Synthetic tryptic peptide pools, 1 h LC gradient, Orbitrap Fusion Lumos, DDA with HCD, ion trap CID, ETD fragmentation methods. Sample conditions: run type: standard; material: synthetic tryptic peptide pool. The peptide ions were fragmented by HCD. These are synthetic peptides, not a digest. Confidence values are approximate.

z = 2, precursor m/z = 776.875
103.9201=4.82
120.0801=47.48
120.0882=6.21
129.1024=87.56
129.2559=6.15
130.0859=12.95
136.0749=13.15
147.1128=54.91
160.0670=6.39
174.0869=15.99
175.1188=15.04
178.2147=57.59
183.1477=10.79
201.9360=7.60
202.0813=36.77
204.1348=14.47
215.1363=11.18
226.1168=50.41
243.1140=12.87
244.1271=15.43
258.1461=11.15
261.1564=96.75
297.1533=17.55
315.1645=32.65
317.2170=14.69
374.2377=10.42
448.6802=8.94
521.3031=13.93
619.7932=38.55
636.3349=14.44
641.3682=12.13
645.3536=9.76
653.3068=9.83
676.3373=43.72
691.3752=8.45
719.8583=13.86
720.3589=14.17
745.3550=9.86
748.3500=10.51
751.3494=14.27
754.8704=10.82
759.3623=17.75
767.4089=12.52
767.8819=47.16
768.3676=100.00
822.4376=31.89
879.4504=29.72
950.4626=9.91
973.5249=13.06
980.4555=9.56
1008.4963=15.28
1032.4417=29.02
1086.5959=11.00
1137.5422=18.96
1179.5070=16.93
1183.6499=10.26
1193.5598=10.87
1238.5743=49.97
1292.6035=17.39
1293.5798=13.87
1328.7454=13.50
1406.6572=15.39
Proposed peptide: NSLTEEKDDFINK
Confidence in the match: 0.99
Modified residues: none
Elemental formula: C66H105N17O26
Theoretical neutral mass: 1551.7417 Da
Explained intensity: 67%
Cleavages seen: 12 of 12
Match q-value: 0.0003
Observed mass: 1551.735 Da
Peptide ends: one end was not made by the enzyme
Residues whose order the peaks leave open: none
Fragment annotation:
ion	m/z
imm(F)	120.08
y1-H2O	129.10
y1-NH3	130.09
y1	147.11
a2	174.09
b2	202.08
LT internal	215.14
y2-NH3	244.13
EK internal	258.15
y2	261.16
b3-H2O	297.15
b3	315.16
y3	374.24
y4	521.30
y10++	619.79
y5	636.33
y11++	676.34
y12++	719.86
y12++ isotope	720.36
y6	751.35
prec-H2O++	767.88
prec-NH3++	768.37
y7	879.45
y8	1008.50
b9	1032.44
y9	1137.54
b10	1179.51
y10	1238.57
b11	1292.60
b12	1406.66